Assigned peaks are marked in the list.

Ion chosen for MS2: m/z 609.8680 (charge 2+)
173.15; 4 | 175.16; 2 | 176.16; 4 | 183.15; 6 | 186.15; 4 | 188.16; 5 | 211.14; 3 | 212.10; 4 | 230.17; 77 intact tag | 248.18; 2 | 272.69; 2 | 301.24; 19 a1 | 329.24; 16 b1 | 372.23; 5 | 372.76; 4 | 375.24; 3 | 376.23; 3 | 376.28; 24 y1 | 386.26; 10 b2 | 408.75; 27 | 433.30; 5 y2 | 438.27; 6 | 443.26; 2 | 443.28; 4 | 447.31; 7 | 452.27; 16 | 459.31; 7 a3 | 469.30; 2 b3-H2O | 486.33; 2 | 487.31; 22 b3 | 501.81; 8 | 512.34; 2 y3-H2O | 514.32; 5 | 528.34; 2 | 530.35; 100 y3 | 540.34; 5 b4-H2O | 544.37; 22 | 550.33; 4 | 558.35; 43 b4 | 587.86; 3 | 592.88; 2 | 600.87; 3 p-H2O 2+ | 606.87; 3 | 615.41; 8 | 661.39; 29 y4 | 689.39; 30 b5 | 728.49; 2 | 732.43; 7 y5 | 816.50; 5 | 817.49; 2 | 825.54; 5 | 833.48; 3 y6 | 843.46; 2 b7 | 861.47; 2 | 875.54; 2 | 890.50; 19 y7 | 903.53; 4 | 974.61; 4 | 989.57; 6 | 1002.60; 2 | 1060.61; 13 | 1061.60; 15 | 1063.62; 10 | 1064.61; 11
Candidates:
1. [TMT6plex]-VGTAMPGK[TMT6plex]: firm
Elemental formula: C48[13C]8H97N11[15N]2O14S
Monoisotopic mass: 1217.7208 Da
Mass error: +0.6 ppm
Matched intensity: 63%
Cleavages seen: 7 of 7
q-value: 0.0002
Measured neutral mass: 1217.721 Da
Order taken from the database: none
Looks chimeric with: [TMT6plex]-NK[TMT6plex]DSVPLAPAK[TMT6plex], charge 3, m/z 609.72; its peaks: y2 447.31, y3 544.37, y4 615.41, y5 728.49, b3 816.50, y6 825.54, b4 903.53, b5 1002.60

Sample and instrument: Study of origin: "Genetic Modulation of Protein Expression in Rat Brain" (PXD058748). Organism(s): Rattus norvegicus. Conditions of this sample: material: whole brain. Cleaved with trypsin. The mass spectrometer used was Orbitrap Fusion, with HCD as the fragmentation method.